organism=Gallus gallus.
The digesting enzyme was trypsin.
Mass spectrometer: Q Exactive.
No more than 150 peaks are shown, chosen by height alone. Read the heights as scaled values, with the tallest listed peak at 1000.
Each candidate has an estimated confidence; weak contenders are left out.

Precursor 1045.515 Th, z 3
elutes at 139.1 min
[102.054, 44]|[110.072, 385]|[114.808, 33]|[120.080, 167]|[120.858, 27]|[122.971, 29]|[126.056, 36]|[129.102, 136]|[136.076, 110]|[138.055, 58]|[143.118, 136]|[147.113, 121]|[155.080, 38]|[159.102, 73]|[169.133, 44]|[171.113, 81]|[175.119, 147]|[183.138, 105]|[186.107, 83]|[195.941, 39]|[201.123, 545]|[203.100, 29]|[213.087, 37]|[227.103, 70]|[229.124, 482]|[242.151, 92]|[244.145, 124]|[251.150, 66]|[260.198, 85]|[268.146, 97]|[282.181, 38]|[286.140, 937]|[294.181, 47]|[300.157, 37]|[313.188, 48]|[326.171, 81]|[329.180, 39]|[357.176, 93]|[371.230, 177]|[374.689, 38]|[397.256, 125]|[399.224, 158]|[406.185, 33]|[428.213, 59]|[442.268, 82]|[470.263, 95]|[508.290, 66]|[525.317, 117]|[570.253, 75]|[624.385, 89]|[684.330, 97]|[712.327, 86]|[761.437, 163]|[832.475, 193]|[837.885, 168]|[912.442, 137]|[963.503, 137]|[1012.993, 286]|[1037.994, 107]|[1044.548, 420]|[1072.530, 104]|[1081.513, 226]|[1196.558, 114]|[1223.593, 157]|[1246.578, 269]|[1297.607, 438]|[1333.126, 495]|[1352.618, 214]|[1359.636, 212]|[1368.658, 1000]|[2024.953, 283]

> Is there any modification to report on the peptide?
No, there is none to report.

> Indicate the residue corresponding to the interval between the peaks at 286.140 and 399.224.
Delta = 113.084; match: leucine or isoleucine (L/I) (residue mass 113.084).

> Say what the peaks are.
  147.11 y1 +K
  260.20 y2 +L
  397.26 y3 +H
  525.32 y4 +Q
  624.39 y5 +V
  761.44 y6 +H
  832.48 y7 +A
  963.50 y8 +M
  1223.59 y10 +EM
  1352.62 y11 +E
  2024.95 y17
  1012.99 y17^2
  1081.51 y18^2 +H
  1196.56 y20^2 +TE
  1297.61 y22^2 +TT
  1333.13 y23^2 +A
  1368.66 y24^2 +A
  286.14 b3 +DLG
  399.22 b4 +I
  470.26 b5 +A
  129.10 y1-H2O
  508.29 y4-NH3
  1072.53 y18-H2O^2
  1359.64 y24-H2O^2
  201.12 a2
  371.23 a4
  143.12 int. LG-CO
  171.11 int. LG
  203.10 int. TT
  227.10 int. PE
  242.15 int. GIA
  251.15 int. HL
  313.19 int. GIAA
  326.17 int. PEV
  102.05 imm E
  110.07 imm H
  120.08 imm F

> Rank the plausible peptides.
DLGIAATTTEHPEVFTVEEMMAHVQHLK
Assignment confidence: very high, 99%
Other contenders: none

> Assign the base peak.
The peak at m/z 1368.658 is y24^2: the last 24 residues (AATTTEHPEVFTVEEMMAHVQHLK), charge 2+.

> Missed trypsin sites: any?
It has none.

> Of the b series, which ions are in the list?
b3, b4 and b5.